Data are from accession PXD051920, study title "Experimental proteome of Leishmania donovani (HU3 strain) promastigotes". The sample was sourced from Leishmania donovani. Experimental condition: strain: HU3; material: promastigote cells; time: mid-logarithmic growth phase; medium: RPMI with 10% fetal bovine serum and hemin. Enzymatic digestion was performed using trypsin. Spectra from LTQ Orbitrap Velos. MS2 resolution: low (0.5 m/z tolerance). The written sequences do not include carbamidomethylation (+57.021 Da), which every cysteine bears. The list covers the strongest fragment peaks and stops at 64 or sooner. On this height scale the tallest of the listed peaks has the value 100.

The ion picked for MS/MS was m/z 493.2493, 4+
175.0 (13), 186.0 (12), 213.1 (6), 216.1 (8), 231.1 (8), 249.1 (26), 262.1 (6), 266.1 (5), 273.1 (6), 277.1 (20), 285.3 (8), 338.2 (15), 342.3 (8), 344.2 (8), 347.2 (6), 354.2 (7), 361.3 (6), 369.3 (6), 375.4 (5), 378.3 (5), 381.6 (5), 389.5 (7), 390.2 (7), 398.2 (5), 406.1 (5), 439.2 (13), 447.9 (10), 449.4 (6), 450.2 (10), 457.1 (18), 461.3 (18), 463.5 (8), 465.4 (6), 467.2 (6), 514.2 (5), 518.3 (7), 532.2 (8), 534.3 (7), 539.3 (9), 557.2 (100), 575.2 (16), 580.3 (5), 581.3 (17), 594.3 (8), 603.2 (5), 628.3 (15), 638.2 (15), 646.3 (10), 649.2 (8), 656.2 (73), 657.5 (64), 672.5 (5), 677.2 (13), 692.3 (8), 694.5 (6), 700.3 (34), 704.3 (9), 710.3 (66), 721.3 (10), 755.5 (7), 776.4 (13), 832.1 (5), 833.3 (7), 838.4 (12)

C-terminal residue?
Arginine, written R.

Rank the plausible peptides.
HFGASGVPGSHSKPYATNR
Assignment confidence: 99%

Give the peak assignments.
175.0 = y(1) | 390.2 = y(3) | 461.3 = y(4) | 231.1 = y(4)^2 | 721.3 = y(6) | 657.5 = y(12)^2 | 439.2 = y(12)^3 | 557.2 = b(6) | 656.2 = b(7) | 755.5 = b(15)^2 | 704.3 = y(6)-NH3 | 539.3 = b(6)-H2O | 638.2 = b(7)-H2O